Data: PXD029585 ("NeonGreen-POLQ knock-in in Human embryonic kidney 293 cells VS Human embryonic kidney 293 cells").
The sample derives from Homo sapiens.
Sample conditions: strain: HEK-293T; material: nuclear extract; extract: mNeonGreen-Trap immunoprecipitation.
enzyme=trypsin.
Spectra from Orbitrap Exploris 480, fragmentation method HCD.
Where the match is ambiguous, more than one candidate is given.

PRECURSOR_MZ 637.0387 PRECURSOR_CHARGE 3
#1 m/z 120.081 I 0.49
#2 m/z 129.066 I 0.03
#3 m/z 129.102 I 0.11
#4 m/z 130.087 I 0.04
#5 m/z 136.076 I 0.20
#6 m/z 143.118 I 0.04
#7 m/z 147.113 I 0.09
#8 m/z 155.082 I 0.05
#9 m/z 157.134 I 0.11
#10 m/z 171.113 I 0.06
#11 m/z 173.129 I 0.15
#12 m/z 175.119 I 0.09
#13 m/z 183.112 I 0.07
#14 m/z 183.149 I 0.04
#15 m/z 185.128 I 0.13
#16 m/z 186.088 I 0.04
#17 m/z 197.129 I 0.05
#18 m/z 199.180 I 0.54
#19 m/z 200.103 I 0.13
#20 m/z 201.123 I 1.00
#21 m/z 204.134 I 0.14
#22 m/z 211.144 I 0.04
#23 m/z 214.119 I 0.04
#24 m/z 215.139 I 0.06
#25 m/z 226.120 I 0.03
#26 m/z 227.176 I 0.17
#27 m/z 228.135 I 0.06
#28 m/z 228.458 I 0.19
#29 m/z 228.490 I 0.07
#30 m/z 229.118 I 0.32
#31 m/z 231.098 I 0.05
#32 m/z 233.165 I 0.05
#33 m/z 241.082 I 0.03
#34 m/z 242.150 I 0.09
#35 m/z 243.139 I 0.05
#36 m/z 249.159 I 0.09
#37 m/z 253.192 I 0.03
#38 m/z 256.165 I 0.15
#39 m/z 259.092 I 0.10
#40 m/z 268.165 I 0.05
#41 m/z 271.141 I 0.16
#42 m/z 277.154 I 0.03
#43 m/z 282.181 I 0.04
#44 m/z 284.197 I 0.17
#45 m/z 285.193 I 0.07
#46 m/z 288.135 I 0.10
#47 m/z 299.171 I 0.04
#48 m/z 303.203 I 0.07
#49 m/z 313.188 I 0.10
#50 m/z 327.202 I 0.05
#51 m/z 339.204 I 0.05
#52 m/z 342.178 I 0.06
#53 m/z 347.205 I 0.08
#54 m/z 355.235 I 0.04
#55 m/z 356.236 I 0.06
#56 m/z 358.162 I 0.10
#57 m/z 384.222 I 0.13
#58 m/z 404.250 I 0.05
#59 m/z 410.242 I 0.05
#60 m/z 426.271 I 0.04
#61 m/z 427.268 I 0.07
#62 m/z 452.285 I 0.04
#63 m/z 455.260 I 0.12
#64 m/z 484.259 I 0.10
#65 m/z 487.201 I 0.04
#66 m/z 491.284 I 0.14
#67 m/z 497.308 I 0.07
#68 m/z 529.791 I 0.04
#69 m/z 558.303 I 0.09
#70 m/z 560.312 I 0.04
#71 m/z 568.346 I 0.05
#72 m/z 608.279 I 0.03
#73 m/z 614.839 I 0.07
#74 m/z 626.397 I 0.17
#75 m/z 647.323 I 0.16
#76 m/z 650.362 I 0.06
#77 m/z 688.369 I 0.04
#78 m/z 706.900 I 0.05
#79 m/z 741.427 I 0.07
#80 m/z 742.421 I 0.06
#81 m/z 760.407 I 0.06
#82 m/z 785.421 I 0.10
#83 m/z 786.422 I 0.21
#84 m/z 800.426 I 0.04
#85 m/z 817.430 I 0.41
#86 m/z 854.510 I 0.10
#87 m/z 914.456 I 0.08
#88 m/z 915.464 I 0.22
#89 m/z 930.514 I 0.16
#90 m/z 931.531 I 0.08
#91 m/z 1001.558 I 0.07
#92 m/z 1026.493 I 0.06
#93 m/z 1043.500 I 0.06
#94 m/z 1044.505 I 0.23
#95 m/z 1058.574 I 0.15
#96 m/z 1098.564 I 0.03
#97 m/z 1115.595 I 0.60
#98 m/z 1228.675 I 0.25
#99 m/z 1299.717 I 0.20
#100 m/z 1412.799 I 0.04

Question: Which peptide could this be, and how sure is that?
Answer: LLGAAALALGGALGLYHTAR
Confidence: firm

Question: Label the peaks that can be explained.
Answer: {"175.119": "y1", "347.205": "y3", "484.259": "y4", "647.323": "y5", "760.407": "y6", "817.430": "y7", "930.514": "y8", "1001.558": "y9", "1058.574": "y10", "529.791": "y10^2+", "1115.595": "y11", "558.303": "y11^2+", "1228.675": "y12", "614.839": "y12^2+", "1299.717": "y13", "650.362": "y13^2+", "1412.799": "y14", "706.900": "y14^2+", "742.421": "y15^2+", "227.176": "b2", "284.197": "b3", "355.235": "b4", "426.271": "b5", "497.308": "b6", "1098.564": "y11-NH3", "199.180": "a2", "186.088": "int. GGA", "200.103": "int. GAA", "214.119": "int. AAA", "228.135": "int. LGG", "242.150": "int. LGA", "256.165": "int. AAL", "271.141": "int. GAAA", "299.171": "int. ALGG", "313.188": "int. LGAA", "327.202": "int. AAAL", "136.076": "immonium Y"}
Another precursor seems to contribute: DLEEFFSTVGK (2+), giving y1 147.113, y2 204.134, b2 229.118, y3 303.203, b3 358.162, y4 404.250, b4 487.201, y5 491.284, y7 785.421, y8 914.456, y9 1043.500